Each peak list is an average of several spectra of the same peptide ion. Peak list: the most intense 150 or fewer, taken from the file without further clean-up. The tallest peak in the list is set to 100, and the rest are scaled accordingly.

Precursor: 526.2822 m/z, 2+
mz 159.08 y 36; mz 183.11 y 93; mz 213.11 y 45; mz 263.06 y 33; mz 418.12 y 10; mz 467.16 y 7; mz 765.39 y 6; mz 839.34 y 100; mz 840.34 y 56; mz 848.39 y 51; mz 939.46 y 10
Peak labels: y8 = 839.34, b2 +LV = 213.11, immonium W = 159.08, y8+i = 840.34
Ranking:
* LVASFSGGWK, possible, 60%
* another sequence or form, possible, 40%

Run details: Derived from Zea mays. Fragmentation | HCD. Low-resolution MS/MS; allow 0.5 m/z on fragment masses.